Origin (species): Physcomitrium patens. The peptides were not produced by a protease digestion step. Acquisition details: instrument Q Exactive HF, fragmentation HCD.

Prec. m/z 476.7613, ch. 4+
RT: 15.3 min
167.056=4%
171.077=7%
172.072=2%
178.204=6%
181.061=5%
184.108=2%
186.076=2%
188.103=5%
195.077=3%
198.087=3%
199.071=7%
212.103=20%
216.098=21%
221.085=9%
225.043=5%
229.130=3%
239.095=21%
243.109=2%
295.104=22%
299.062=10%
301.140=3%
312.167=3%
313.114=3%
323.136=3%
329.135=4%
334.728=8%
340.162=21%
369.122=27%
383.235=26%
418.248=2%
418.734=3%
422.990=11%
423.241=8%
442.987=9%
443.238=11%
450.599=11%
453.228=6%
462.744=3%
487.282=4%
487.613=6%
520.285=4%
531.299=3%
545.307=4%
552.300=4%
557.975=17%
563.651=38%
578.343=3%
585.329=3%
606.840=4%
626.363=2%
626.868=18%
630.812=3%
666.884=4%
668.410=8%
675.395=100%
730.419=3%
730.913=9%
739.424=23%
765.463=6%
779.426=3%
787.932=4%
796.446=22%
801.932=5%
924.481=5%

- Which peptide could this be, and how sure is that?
  TNPNQPPPRHPPTRPVV (99%)

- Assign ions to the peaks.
  internal NP-CO 184.108, a2 188.103, b2-H2O 198.087, b2-NH3 199.071, internal NP 212.103, b2 216.098, internal NQ 243.109, internal PNQ 340.162, y7²⁺ 383.235, y11³⁺ 418.248, y15⁴⁺ 422.990, y15⁴⁺ 13C 423.241, y12³⁺ 450.599, y14³⁺ 531.299, y15³⁺ 563.651, y10²⁺ 578.343, internal PPPRH 585.329, y11²⁺ 626.868, y12-NH3²⁺ 666.884, y6 668.410, y12²⁺ 675.395, y13-H2O²⁺ 730.419, y13-NH3²⁺ 730.913, y13²⁺ 739.424, y7 765.463, y14-NH3²⁺ 787.932, y14²⁺ 796.446